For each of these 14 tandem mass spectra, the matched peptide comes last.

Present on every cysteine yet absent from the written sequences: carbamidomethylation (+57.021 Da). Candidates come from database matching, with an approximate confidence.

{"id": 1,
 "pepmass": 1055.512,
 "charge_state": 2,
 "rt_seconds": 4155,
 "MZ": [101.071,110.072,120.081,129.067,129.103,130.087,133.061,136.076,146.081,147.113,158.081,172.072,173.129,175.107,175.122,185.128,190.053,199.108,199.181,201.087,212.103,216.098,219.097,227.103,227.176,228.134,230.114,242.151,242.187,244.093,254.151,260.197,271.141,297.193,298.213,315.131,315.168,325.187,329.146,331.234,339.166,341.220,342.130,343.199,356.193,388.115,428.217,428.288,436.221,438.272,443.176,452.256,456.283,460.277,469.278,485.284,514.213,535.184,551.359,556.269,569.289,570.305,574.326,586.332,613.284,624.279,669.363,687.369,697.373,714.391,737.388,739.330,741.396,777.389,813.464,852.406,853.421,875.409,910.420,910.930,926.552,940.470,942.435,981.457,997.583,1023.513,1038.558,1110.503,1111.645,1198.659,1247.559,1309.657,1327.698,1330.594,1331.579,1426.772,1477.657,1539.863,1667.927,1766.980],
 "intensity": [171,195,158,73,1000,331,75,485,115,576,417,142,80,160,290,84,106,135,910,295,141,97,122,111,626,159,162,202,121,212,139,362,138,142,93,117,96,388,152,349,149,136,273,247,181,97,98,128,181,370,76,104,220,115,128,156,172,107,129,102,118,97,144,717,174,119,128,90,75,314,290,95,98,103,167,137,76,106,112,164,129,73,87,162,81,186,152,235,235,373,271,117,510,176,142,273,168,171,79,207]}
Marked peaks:
147.11  y1 +K
260.20  y2 +L
331.23  y3 +A
460.28  y4 +E
574.33  y5 +N
737.39  y6 +Y
852.41  y7 +D
981.46  y8 +E
1110.50  y9 +E
1247.56  y10 +H
624.28  y10²⁺
942.44  y16²⁺
227.18  b2 +LI
298.21  b3 +A
456.28  b5 +GT
129.10  y1-H2O
130.09  y1-NH3
242.19  y2-H2O
1330.59  y11-CH4SO
1477.66  y12-CH4SO
438.27  b5-H2O
551.36  b6-H2O
199.18  a2
428.29  a5
1023.51  parent-CH4SO²⁺
212.10  int. AGT-H2O
230.11  int. AGT
242.15  int. IAG
315.13  int. NEA
343.20  int. IAGT
428.22  int. NEAL
110.07  Imm-H
120.08  Imm-F
136.08  Imm-Y
Hits:
1. LIAGTIFM[Oxidation]HEEDYNEALK: 99%

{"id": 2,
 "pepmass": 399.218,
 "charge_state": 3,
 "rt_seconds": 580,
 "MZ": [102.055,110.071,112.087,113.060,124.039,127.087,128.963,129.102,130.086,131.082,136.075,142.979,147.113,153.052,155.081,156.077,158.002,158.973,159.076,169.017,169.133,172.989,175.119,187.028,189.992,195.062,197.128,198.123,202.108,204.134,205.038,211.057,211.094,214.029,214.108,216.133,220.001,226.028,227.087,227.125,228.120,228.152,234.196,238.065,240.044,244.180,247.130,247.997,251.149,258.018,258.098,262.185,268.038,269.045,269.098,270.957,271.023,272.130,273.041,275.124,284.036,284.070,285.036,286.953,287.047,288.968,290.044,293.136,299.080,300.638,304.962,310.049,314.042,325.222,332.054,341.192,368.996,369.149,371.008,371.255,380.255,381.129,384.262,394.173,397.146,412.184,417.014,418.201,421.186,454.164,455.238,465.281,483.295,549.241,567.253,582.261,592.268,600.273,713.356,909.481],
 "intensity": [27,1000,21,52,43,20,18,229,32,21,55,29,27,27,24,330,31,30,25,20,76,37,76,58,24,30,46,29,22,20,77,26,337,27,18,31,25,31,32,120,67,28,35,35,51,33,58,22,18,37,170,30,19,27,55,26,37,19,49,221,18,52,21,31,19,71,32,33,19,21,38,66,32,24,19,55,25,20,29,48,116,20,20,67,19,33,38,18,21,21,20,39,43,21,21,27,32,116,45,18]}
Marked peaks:
147.11  y1 +K
204.13  y2 +G
341.19  y3 +H
272.13  y5²⁺ +SD
600.27  y6 +G
300.64  y6²⁺
713.36  y7 +L
909.48  y9 +PV
455.24  y9²⁺
159.08  b2 +AS
483.30  b5 +KPV
129.10  y1-H2O
130.09  y1-NH3
582.26  y6-H2O
465.28  b5-H2O
131.08  a2
325.22  int. KPV
397.15  int. GSDH
110.07  Imm-H
Hits:
1. ASKPVLGSDHGK: 99%

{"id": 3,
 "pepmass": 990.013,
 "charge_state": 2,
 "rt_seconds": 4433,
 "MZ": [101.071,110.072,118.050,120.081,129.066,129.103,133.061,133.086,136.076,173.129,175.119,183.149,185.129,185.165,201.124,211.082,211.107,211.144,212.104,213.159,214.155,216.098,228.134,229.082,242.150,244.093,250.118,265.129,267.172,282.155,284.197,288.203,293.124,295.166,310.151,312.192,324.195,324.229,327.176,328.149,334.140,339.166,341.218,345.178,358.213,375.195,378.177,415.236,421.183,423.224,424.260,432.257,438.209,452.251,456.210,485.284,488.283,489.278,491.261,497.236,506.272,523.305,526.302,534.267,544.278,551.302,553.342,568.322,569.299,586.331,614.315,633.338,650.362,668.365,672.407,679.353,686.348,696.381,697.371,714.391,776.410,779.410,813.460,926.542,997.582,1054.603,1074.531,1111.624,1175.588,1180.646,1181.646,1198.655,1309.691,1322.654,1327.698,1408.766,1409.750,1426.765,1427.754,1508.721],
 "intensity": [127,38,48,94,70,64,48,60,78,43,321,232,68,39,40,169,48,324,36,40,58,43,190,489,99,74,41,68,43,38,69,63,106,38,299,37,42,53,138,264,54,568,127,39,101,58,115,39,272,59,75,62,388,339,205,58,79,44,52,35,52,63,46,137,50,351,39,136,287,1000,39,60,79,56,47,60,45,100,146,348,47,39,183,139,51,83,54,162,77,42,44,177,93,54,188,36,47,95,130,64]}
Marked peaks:
175.12  y1 +R
375.20  y3 +AE
488.28  y4 +L
672.41  y6 +AI
1074.53  y9 +CQN
1175.59  y10 +T
1322.65  y11 +F
1508.72  y13 +GE
211.14  b2 +IP
324.23  b3 +L
183.15  a2
101.07  Imm-Q
120.08  Imm-F
Hits:
1. IPLFGEFTCQNAILAER: 90%

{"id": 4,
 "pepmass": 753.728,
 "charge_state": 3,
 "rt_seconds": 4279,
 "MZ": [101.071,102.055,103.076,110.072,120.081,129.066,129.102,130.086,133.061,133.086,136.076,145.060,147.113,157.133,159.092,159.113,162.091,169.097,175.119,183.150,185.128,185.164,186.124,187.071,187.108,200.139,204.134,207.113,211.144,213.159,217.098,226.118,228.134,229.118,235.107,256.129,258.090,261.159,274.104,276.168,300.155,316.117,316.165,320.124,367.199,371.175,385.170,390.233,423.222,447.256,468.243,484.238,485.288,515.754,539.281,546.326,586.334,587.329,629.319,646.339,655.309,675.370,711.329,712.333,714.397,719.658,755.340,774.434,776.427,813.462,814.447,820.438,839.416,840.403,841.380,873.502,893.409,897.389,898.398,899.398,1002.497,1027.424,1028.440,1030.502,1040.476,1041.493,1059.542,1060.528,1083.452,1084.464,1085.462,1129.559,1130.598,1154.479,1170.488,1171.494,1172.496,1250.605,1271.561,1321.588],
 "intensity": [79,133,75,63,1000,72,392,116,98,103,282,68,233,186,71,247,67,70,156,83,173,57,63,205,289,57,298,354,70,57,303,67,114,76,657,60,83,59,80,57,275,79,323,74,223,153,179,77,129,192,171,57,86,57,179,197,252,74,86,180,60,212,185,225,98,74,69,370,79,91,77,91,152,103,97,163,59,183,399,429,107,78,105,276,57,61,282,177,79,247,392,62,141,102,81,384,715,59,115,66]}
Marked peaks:
147.11  y1 +K
390.23  y4 +SGV
447.26  y5 +G
546.33  y6 +V
675.37  y7 +E
774.43  y8 +V
873.50  y9 +V
1130.60  y12 +AGE
276.17  b2 +KF
646.34  b5 +PCI
1030.50  b9
515.75  b9²⁺
1129.56  b10 +V
629.32  b12²⁺ +AG
129.10  y1-H2O
130.09  y1-NH3
187.11  y4-NH3²⁺
228.13  int. VAG
371.18  int. PCI
385.17  int. PATD
484.24  int. PATDV
102.06  Imm-E
120.08  Imm-F
Hits:
1. KFPCIPATDVAGEVVEVGSGVK: 95%

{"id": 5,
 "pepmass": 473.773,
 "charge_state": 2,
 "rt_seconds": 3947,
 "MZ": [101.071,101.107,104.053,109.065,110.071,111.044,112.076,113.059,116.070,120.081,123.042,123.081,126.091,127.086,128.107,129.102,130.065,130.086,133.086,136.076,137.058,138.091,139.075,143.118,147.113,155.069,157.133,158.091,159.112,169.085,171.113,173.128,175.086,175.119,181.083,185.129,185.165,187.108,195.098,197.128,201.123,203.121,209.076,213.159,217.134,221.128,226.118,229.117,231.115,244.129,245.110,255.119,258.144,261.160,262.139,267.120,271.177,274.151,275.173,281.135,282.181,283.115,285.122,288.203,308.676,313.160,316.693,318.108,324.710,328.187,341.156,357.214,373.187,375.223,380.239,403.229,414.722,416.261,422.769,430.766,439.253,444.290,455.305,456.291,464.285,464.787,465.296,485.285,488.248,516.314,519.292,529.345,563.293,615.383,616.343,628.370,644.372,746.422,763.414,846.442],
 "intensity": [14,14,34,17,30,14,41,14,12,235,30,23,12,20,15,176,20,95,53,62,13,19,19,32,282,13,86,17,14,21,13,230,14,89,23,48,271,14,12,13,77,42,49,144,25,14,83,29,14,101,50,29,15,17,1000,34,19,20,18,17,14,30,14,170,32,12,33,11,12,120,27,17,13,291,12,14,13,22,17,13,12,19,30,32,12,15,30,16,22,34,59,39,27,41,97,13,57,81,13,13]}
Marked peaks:
175.12  y1 +R
288.20  y2 +L
403.23  y3 +D
516.31  y4 +I
615.38  y5 +V
746.42  y6 +M
201.12  b2 +SI
158.09  y1-NH3
271.18  y2-NH3
173.13  a2
104.05  Imm-M
Hits:
1. SIMVIDLR: 90%

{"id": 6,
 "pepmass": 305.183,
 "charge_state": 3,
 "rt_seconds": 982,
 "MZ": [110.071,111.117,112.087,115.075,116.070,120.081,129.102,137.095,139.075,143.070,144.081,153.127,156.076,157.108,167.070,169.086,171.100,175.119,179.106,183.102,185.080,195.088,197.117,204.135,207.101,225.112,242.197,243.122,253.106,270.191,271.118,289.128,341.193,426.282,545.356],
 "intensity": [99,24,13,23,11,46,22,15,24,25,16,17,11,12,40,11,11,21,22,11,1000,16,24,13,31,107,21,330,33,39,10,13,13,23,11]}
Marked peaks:
204.14  y2 +GK
341.19  y3 +H
171.10  y3²⁺
270.19  b2 +RL
426.28  b4 +VG
129.10  y1-H2O
242.20  a2
110.07  Imm-H
112.09  Imm-R-NH3
120.08  Imm-F
Hits:
1. RLVGFHGK: 90%

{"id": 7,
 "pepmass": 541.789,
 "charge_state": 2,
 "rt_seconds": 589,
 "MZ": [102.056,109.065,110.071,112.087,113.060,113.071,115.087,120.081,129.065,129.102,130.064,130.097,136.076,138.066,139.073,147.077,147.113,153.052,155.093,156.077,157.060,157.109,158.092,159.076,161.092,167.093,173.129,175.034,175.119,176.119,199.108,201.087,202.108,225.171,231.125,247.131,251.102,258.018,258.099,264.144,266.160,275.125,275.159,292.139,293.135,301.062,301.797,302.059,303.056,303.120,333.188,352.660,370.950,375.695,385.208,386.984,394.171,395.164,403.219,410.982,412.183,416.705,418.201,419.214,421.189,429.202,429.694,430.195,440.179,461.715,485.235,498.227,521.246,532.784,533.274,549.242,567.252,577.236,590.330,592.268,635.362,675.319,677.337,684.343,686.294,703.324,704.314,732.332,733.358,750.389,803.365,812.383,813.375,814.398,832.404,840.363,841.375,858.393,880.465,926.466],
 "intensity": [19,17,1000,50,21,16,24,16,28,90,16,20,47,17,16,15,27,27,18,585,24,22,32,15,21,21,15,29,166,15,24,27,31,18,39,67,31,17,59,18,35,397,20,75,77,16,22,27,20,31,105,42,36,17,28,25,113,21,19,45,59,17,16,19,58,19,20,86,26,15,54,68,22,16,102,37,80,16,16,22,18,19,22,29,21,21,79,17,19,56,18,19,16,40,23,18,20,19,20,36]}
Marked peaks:
175.12  y1 +R
333.19  y3 +SA
684.34  y6 +HVD
926.47  y8 +LE
635.36  b5
750.39  b6 +D
375.70  b6²⁺
419.21  b7²⁺ +S
157.11  y1-H2O
158.09  y1-NH3
733.36  b6-NH3
532.78  parent-H2O²⁺
533.27  parent-NH3²⁺
102.06  Imm-E
110.07  Imm-H
112.09  Imm-R-NH3
Hits:
1. RLEHVDSAR: 95%

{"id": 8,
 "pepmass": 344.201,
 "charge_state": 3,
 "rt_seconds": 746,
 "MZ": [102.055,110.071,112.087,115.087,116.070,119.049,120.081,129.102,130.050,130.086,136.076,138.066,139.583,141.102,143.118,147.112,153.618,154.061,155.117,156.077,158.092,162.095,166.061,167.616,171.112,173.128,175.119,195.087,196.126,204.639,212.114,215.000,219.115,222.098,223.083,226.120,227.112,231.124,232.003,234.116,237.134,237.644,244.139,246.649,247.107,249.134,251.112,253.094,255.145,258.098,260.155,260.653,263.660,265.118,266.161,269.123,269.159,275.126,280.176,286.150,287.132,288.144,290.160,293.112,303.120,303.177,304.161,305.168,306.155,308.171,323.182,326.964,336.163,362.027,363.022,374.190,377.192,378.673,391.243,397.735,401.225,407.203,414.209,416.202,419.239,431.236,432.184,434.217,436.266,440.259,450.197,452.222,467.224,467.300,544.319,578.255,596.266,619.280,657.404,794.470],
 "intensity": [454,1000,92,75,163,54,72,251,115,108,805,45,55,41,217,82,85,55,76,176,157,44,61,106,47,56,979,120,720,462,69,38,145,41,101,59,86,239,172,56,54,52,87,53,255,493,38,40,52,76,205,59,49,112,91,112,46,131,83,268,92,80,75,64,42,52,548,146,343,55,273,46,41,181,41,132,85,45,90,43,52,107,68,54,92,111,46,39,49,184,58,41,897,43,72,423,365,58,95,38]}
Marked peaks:
175.12  y1 +R
303.18  y2 +Q
431.24  y3 +Q
544.32  y4 +L
657.40  y5 +L
794.47  y6 +H
397.74  y6²⁺
237.13  b2 +VH
374.19  b3 +H
244.14  b4²⁺ +L
158.09  y1-NH3
286.15  y2-NH3
414.21  y3-NH3
110.07  Imm-H
112.09  Imm-R-NH3
Hits:
1. VHHLLQQR: 99%

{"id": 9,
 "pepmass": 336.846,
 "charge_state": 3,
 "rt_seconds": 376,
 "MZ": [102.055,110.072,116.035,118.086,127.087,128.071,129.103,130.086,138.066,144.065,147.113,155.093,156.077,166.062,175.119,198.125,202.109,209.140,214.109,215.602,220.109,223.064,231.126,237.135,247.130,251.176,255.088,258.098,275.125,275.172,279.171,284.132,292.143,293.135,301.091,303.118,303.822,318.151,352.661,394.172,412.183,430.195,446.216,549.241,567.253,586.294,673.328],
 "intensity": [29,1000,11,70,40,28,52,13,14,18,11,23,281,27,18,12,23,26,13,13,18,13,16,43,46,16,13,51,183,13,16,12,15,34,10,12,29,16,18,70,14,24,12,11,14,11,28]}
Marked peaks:
147.11  y1 +K
275.17  y3 +GA
586.29  y6 +SSH
673.33  y7 +S
303.82  y9³⁺ +HV
237.14  b2 +VH
129.10  y1-H2O
130.09  y1-NH3
209.14  a2
110.07  Imm-H
Hits:
1. VHVSSSHGAK: 99%

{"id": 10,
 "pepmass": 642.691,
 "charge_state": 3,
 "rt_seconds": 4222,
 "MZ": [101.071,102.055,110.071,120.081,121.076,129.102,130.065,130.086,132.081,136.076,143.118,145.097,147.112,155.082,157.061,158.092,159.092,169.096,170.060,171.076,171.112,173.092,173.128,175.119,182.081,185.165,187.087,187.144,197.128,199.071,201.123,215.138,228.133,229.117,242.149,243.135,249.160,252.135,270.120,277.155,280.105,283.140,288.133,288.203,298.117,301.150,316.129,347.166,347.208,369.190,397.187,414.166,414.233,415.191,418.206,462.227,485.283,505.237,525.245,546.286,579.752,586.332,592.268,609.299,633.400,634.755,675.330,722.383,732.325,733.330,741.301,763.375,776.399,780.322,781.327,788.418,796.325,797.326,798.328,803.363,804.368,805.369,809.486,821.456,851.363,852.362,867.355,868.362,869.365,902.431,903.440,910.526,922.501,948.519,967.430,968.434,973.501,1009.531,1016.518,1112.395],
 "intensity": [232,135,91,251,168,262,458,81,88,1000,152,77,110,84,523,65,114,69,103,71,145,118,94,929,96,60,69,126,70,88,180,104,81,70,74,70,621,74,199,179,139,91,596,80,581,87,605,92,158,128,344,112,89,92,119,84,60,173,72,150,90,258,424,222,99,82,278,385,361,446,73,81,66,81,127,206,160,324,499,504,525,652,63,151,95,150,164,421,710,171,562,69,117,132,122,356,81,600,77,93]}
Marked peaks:
175.12  y1 +R
546.29  y4 +ELE
675.33  y5 +E
788.42  y6 +L
903.44  y7 +D
1016.52  y8 +I
173.09  b2 +AT
301.15  b3 +Q
414.23  b4 +L
809.49  b8
910.53  b9 +T
158.09  y1-NH3
155.08  b2-H2O
283.14  b3-H2O
145.10  a2
101.07  Imm-Q
102.06  Imm-E
Hits:
1. ATQLKPAVTIDLEELER: 90%

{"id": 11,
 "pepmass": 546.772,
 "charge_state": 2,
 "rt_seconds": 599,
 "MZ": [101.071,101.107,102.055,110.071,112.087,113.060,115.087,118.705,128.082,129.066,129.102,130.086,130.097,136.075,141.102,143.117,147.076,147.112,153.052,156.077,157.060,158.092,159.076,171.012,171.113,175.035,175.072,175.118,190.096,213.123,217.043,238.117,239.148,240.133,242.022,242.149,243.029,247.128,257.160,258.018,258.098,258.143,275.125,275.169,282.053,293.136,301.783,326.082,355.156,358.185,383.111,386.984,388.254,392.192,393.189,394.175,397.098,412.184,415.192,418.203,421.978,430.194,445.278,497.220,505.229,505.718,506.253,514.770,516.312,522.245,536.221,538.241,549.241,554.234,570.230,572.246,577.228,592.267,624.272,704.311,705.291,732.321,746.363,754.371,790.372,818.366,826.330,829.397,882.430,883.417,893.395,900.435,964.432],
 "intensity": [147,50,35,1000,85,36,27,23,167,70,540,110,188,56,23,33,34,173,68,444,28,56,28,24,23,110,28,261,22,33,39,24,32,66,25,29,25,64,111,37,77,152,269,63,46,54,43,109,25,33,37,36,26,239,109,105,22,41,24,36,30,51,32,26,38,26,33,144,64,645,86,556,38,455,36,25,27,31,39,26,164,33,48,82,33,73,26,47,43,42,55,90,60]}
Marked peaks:
147.11  y1 +K
275.17  y2 +Q
388.25  y3 +L
445.28  y4 +G
516.31  y5 +A
746.36  y7 +DD
893.40  y8 +M[Oxidation]
964.43  y9 +A
577.23  b5
705.29  b7 +AG
818.37  b8 +L
129.10  y1-H2O
130.09  y1-NH3
257.16  y2-H2O
258.14  y2-NH3
829.40  y8-CH4SO
900.44  y9-CH4SO
754.37  b8-CH4SO
882.43  b9-CH4SO
101.11  a1
790.37  a8
514.77  parent-CH4SO²⁺
101.07  Imm-Q
Hits:
1. KAM[Oxidation]DDAGLQK: 90%

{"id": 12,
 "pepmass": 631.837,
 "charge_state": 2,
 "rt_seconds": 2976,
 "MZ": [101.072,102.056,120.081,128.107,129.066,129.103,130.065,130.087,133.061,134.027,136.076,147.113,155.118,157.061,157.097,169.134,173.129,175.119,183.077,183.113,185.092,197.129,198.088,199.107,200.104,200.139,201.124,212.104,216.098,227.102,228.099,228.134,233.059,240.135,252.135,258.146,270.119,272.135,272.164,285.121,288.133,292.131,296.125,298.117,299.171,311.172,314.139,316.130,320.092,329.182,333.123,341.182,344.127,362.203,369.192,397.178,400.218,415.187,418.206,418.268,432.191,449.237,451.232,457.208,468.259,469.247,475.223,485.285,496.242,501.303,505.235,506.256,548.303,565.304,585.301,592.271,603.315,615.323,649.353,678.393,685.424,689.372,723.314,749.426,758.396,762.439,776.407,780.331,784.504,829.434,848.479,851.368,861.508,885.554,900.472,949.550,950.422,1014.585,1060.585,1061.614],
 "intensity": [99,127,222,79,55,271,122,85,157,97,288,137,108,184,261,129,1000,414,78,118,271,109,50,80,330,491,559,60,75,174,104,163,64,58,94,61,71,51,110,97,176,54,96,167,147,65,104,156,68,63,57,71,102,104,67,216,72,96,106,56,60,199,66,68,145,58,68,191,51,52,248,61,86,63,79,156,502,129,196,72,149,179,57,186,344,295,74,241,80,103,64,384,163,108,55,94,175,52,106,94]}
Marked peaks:
147.11  y1 +K
418.27  y4 +ASI
565.30  y5 +M[Oxidation]
678.39  y6 +L
749.43  y7 +A
848.48  y8 +V
949.55  y9 +T
185.09  b2 +SP
314.14  b3 +E
415.19  b4 +T
129.10  y1-H2O
130.09  y1-NH3
501.30  y5-CH4SO
685.42  y7-CH4SO
1014.59  y10-CH4SO
1060.59  y10-H2O
296.13  b3-H2O
397.18  b4-H2O
496.24  b5-H2O
157.10  a2
102.06  Imm-E
Hits:
1. SPETVALM[Oxidation]ASIK: 90%

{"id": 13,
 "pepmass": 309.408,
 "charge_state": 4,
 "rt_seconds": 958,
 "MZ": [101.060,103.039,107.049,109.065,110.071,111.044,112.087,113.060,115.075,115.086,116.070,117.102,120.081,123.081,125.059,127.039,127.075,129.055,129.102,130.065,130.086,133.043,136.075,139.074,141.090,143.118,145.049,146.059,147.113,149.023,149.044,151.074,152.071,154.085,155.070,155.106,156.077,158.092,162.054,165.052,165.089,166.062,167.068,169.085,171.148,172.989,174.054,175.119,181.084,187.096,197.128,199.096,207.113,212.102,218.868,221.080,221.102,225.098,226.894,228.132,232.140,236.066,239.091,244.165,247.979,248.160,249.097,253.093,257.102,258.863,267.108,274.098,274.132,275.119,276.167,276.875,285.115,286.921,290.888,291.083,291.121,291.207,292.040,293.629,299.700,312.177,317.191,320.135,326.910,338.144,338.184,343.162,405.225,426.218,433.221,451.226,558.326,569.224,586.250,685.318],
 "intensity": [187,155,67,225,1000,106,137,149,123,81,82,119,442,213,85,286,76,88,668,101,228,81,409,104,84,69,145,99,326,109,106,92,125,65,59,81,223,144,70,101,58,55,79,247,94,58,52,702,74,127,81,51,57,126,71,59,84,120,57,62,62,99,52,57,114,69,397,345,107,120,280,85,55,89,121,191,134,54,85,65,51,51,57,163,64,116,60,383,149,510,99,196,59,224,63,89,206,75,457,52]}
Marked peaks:
175.12  y1 +R
312.18  y2 +H
426.22  y3 +N
586.25  y4 +C
293.63  y4²⁺
685.32  y5 +V
343.16  y5²⁺
267.11  b2 +EH
338.14  b3 +A
451.23  b4 +L
158.09  y1-NH3
569.22  y4-NH3
285.12  y4-NH3²⁺
249.10  b2-H2O
320.14  b3-H2O
433.22  b4-H2O
110.07  Imm-H
112.09  Imm-R-NH3
133.04  Imm-C(cam)
Hits:
1. EHALVVCNHR: 99%

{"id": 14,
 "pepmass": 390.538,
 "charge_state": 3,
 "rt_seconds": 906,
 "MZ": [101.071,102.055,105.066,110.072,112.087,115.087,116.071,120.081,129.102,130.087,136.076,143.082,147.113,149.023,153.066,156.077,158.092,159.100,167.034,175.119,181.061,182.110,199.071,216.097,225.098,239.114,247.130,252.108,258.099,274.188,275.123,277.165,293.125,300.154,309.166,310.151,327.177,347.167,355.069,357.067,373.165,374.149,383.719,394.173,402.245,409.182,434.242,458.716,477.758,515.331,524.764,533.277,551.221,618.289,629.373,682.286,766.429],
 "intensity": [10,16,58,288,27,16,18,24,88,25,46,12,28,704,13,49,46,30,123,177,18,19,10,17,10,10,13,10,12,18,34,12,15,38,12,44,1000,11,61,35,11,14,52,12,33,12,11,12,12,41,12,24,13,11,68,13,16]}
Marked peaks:
175.12  y1 +R
274.19  y2 +V
402.25  y3 +Q
515.33  y4 +I
629.37  y5 +N
766.43  y6 +H
383.72  y6²⁺
434.24  y7²⁺ +T
477.76  y8²⁺ +S
216.10  b2 +SQ
158.09  y1-NH3
533.28  y9-NH3²⁺
199.07  b2-NH3
101.07  Imm-Q
110.07  Imm-H
112.09  Imm-R-NH3
Hits:
1. SQSTHNIQVR: 99%

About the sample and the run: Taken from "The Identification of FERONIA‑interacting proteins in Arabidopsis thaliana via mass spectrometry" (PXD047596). Sample origin: Arabidopsis thaliana. The study aims to identify proteins that interact with the receptor-like kinase FERONIA in Arabidopsis thaliana. Proteins were immunoprecipitated from FER-GFP transgenic plants and compared with a GFP control pull-down by mass spectrometry. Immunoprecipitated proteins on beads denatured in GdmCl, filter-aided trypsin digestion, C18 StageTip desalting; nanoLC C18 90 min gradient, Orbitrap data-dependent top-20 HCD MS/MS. Digestion protease: trypsin. Which instrument and fragmentation? Q Exactive HF-X and HCD.